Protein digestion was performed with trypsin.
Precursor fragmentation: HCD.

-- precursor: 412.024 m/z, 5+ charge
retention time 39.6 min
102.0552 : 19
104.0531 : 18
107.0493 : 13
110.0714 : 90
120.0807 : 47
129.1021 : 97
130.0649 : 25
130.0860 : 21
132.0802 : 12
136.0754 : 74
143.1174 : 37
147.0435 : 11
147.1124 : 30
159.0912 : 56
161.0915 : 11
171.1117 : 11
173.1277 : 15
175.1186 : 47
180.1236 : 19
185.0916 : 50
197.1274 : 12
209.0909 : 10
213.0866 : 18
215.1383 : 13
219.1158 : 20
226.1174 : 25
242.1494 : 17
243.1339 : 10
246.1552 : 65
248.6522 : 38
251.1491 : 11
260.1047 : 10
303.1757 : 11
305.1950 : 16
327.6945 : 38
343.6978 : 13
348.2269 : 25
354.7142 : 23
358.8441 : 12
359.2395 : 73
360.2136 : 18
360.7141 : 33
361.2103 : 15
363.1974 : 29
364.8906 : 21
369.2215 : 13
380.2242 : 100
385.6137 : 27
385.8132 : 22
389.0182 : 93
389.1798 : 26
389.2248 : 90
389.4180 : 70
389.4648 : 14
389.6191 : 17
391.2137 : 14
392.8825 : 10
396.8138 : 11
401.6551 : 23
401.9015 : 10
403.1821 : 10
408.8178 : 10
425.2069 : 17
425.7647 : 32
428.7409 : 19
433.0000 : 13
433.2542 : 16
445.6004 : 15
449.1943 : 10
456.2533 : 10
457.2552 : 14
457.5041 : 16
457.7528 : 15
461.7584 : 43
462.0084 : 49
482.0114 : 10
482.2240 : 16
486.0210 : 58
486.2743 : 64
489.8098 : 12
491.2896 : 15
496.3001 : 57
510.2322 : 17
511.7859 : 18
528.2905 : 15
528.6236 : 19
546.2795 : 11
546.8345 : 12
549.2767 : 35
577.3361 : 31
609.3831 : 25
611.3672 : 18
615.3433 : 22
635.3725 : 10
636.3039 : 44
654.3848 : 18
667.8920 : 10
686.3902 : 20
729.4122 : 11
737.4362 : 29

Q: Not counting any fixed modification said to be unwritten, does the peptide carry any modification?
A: No, nothing to report.

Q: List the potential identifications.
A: DPDKEHLENKLQIHLAR - 99%

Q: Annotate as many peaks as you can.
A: y1+ +R at 175.1186 | y2+ +A at 246.1552 | y3+ +L at 359.2395 | y3++ at 180.1236 | y4+ +H at 496.3001 | y4++ at 248.6522 | y5+ +I at 609.3831 | y5++ at 305.1950 | y6+ +Q at 737.4362 | y6++ at 369.2215 | y7++ +L at 425.7647 | y8++ +K at 489.8098 | y9++ +N at 546.8345 | y9+++ at 364.8906 | y11++ +LE at 667.8920 | y11+++ at 445.6004 | y12+++ +H at 491.2896 | y15+++ +DKE at 615.3433 | y16^5 +P at 389.0182 | b2+ +DP at 213.0866 | y6-NH3++ at 360.7141 | a2+ at 185.0916 | internal DKEH at 510.2322 | imm E at 102.0552 | imm H at 110.0714